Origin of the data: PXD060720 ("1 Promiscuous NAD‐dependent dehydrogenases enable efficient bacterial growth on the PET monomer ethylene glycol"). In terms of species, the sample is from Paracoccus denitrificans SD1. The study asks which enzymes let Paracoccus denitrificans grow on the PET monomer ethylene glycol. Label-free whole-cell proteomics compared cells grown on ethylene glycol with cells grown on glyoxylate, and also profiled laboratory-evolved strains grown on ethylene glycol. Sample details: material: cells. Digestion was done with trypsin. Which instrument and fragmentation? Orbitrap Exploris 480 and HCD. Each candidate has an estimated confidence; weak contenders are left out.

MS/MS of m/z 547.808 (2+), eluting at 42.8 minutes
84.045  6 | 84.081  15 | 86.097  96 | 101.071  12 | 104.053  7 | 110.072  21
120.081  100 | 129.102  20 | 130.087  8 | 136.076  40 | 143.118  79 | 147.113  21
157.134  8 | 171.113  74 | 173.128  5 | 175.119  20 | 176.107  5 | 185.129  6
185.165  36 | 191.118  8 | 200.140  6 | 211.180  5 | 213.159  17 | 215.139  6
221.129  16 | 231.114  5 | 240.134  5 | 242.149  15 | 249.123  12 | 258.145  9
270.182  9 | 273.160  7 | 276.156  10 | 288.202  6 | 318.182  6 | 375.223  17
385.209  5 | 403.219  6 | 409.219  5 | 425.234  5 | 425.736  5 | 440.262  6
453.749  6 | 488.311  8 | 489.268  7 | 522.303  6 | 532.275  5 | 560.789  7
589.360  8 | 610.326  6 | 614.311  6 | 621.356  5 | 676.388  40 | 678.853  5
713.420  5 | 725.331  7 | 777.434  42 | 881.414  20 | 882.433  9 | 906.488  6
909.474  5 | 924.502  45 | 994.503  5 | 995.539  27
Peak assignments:
147.113 → y1
276.156 → y2
375.223 → y3
488.311 → y4
589.360 → y5
676.388 → y6
777.434 → y7
924.502 → y8
995.539 → y9
171.113 → b2
318.182 → b3
129.102 → y1-18
130.087 → y1-17
258.145 → y2-18
906.488 → y8-18
453.749 → y8-18^2
489.268 → y9-18^2
143.118 → a2
185.165 → internal-IV-28
213.159 → internal-IV
215.139 → internal-TI
221.129 → internal-FT-28
231.114 → internal-FT-18
249.123 → internal-FT
403.219 → internal-TSTI
84.045 → imm. E-18
84.081 → imm. K-17
86.097 → imm. L/I
120.081 → imm. F
Candidate: VAFTSTIVEK
Match confidence: 99%
Formula: C50H83N11O16; Calculated mass: 1093.6019 Da; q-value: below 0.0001; Protein's organism: Paracoccus denitrificans; Order not shown by the fragments: none